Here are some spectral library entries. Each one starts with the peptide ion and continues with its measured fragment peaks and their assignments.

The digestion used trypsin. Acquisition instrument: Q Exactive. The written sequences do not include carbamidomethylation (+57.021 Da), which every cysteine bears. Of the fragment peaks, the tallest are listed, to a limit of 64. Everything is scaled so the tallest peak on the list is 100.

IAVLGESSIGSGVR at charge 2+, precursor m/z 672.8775
130.086 28
136.076 69
143.118 24 internal AV-CO
147.113 31
157.134 31 a2
171.113 22 internal AV
175.119 62 y1
185.128 64 b2
185.165 26 internal VL-CO
187.144 20
201.123 45 internal SI
211.144 16
213.159 22 internal VL
215.139 26
227.175 15
229.118 19
231.097 17
242.149 21
268.129 21
284.196 35 b3
300.154 13 internal LGE
300.191 8
302.765 7
314.170 8
339.238 13
347.228 8
357.176 8
360.138 8
374.170 9
397.171 12
410.275 4
418.239 4 y4
428.215 4
475.260 16 y5
475.321 7
562.319 4
571.355 3
588.346 5 y6
650.859 4
675.380 5 y7
685.460 27
756.497 19
762.408 39 y8
784.469 5
785.469 10
831.426 4
833.449 8
856.410 4
885.544 14
886.534 9
891.455 20 y9
918.464 12
924.461 3
930.461 4 y10-H2O
948.472 100 y10
974.478 4
992.523 12
1014.588 7
1045.463 4
1061.558 66 y11
1085.637 4
1098.540 10
1160.622 21 y12
1231.662 3 y13
Confidence in the match: confident

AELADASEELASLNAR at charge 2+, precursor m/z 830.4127
130.086 21
136.076 76
147.113 36
157.133 26
173.092 20 a2
173.128 21
175.119 100 y1
185.128 34
187.071 21
197.129 27
201.087 43 b2
201.123 41
214.450 73
215.139 31
226.118 23
227.102 20
228.134 23
242.149 19
243.133 26
244.166 27
300.117 6
300.155 15 internal LAD
300.191 8
302.770 8
304.131 9
306.144 8
314.169 26 b3
325.186 7
341.145 7
359.167 38
410.239 24
412.183 7
417.214 16
440.213 8
474.239 42
560.313 22 y5
615.800 21
631.351 28 y6
706.344 8
744.435 25 y7
766.480 31
808.414 9
821.403 18 parent-H2O^2
873.483 26 y8
885.446 17
886.443 17
929.470 7
950.464 8
971.469 7
986.500 6
1002.520 20 y9
1025.539 25
1031.637 7
1057.510 7
1060.549 7
1061.556 9
1074.563 17
1089.555 63 y10
1160.583 33 y11
1186.538 7
1275.611 45 y12
1299.630 7
1300.650 32
1346.656 23 y13
Confidence in the match: confident

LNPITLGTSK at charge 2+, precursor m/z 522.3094
130.086 9 y1-NH3
136.076 18
141.102 8
147.113 14 y1
171.113 7 internal LG
173.129 7
175.119 30
183.113 45
183.149 60 internal PI-CO
185.165 21
200.139 19 a2
201.123 30
211.108 32 b2-NH3
211.144 21 internal PI
213.160 15
215.139 10 internal IT
228.134 31 b2
229.118 7
234.145 9 y2
294.181 9 internal PIT-H2O
302.777 4
312.190 11 internal PIT
335.192 6 y3
339.202 8
373.207 4 internal TLGT
374.203 5 y4-H2O
392.213 26 y4
399.739 8 y8-H2O^2
408.745 33 y8^2
426.245 6
442.277 14
448.740 3
449.211 4
472.323 13
501.313 4
505.298 20 y5
519.252 6
565.334 5
573.334 11
577.808 4
587.353 8
588.335 8 y6-H2O
602.362 12
606.345 91 y6
641.336 5
641.840 7
658.388 28
672.404 6
688.414 7
694.388 9
701.417 4 y7-H2O
703.373 5
719.429 25 y7
731.405 12
785.487 6
798.472 11 y8-H2O
802.456 25
814.477 26
816.482 100 y8
830.475 17
854.422 6
904.525 7
913.489 5
930.522 6 y9
Confidence in the match: confident